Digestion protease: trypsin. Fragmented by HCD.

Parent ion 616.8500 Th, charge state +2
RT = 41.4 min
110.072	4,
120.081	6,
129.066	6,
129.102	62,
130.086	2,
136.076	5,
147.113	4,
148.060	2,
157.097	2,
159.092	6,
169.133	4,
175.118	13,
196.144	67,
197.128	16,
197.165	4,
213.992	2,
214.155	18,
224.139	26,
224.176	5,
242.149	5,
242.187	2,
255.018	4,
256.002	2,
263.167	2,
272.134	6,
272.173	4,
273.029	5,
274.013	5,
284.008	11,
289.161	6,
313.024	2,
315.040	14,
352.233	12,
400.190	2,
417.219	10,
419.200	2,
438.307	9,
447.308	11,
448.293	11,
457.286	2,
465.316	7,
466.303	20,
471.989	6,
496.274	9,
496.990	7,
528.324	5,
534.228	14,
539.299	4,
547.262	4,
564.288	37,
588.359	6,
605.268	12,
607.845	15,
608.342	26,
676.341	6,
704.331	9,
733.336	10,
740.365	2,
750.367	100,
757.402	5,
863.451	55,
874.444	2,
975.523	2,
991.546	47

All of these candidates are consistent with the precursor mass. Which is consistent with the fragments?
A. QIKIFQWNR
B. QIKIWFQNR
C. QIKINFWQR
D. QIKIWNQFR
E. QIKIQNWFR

Selected: B, QIKIWFQNR.

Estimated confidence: 99%
Peaks accounted for: 175.118 y1 +R; 289.161 y2 +N; 417.219 y3 +Q; 564.288 y4 +F; 750.367 y5 +W; 863.451 y6 +I; 991.546 y7 +K; 496.274 y7++; 242.149 b2 +QI; 272.134 y2-NH3; 400.190 y3-NH3; 547.262 y4-NH3; 733.336 y5-NH3; 224.139 b2-H2O; 352.233 b3-H2O; 465.316 b4-H2O; 466.303 b4-NH3; 214.155 a2; 607.845 precursor-H2O++; 242.187 int. IK; 120.081 F immonium; 159.092 W immonium